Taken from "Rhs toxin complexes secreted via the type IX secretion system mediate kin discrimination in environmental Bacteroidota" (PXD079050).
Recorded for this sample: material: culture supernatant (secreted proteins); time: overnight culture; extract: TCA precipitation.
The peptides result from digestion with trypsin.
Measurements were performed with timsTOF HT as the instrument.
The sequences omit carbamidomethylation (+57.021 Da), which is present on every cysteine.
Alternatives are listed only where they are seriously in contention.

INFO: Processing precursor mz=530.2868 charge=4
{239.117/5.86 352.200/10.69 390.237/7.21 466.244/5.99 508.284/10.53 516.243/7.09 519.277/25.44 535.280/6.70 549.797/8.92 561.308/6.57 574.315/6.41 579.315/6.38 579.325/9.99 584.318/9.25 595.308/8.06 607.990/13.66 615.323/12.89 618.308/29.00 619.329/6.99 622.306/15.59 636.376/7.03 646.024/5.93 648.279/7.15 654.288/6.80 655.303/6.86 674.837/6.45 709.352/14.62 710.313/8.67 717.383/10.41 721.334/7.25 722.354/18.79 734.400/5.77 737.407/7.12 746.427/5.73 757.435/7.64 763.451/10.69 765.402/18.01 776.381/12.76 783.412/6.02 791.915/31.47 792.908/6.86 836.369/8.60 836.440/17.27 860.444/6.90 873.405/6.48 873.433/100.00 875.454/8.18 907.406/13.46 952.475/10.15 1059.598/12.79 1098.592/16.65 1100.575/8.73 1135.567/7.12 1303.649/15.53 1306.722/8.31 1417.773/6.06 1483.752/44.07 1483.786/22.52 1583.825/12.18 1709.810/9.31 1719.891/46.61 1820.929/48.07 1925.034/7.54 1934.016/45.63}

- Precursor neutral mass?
  Neutral mass = 4 × (m/z − 1.00728) = 2117.118 Da.

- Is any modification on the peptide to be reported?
  No reportable modification.

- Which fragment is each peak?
  internal-LTH at 352.200, y_4 at 390.237, y_5 at 519.277, y_10++ at 549.797, internal-PKPEQE at 709.352, b_8 at 763.451, y_7 at 776.381, y_15-NH3++ at 783.412, y_15++ at 791.915, y_16++ at 860.444, y_8 at 873.433, y_10 at 1098.592, y_14 at 1483.752, y_16 at 1719.891, y_17 at 1820.929, y_18 at 1934.016

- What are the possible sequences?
  ALLTHVGAWAPKPEQEATAK
Assignment confidence: very high

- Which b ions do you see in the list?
  b8.